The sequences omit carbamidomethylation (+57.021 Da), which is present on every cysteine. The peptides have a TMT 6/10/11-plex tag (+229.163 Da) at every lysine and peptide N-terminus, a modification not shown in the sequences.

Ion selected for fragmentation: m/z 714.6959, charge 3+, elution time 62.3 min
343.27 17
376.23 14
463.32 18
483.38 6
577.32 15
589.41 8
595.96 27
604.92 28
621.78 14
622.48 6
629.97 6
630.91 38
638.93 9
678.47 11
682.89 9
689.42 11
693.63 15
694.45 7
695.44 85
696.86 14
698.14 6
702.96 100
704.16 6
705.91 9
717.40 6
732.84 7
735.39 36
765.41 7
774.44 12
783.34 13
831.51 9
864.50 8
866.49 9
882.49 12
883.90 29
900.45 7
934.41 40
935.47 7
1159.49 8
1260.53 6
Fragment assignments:
ion	m/z
y1	376.23
y2	463.32
y3	577.32
y4	678.47
y5	735.39
y6	882.49
y9^2	604.92
y14^2	900.45
b1	343.27
b5	774.44
b6	934.41
b8	1159.49
b9	1260.53
b9^2	630.91
b11^2	732.84
b12^2	783.34
b14^2	883.90
y5-H2O	717.40
y6-H2O	864.50
y7-H2O^2	483.38
y9-H2O^2	595.96
b9-H2O^2	621.78
b10-H2O^2	695.44
b13-H2O^2	831.51
b6 13C	935.47
Top candidate: IPCSSCPQTFGTNSK
Confidence: 99%
Chemical formula: C85[13C]8H150N22[15N]2O29S2
Precursor error: +0.4 ppm
Species: Homo sapiens
Residues whose order the peaks leave open: P2-S5, P7-Q8

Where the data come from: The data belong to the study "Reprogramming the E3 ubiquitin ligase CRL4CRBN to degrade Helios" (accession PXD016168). This one is from Homo sapiens. Enzyme: trypsin. Acquisition: CID on Orbitrap Fusion Lumos. Fragment m/z values are accurate only to about 0.5.